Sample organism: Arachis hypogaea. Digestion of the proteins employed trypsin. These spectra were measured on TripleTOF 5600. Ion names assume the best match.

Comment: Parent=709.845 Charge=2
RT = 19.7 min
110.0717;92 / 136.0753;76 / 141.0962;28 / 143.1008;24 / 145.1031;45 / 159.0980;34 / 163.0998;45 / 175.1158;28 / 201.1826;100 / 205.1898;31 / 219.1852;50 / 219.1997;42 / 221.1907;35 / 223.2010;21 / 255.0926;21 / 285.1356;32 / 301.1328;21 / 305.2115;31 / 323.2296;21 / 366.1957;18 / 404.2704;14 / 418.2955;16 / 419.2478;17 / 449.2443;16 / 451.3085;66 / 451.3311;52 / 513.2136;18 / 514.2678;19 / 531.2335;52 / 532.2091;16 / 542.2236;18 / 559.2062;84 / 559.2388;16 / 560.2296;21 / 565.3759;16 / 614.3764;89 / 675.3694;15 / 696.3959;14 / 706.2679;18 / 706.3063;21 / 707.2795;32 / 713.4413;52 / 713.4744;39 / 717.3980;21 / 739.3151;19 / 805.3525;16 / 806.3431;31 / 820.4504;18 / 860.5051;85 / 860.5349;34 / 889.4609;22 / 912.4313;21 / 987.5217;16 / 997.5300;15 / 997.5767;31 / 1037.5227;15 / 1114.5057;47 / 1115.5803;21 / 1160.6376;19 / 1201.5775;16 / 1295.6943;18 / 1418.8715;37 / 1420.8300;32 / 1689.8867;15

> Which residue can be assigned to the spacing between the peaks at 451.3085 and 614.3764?
Peak-to-peak difference 163.0679; matches tyrosine (Y), residue mass 163.0633.

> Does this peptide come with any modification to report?
Yes, the peptide carries acetylation on the N-terminus and an iTRAQ 8-plex tag on K8.

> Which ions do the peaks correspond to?
451.3085 is y1 +K[+304.2054], 614.3764 is y2 +Y, 713.4413 is y3 +V, 860.5051 is y4 +F, 997.5767 is y5 +H, 1160.6376 is y6 +Y, 559.2062 is b4, 706.2679 is b5 +F, 805.3525 is b6 +V, 696.3959 is y3-NH3, 110.0717 is imm. H, 136.0753 is imm. Y, 305.2115 is tag ion

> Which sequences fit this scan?
[+42.0106]-TDYHFVYK[+304.2054] (very strong)

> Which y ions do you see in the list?
y1, y2, y3, y4, y5 and y6.

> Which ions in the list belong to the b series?
b4, b5 and b6.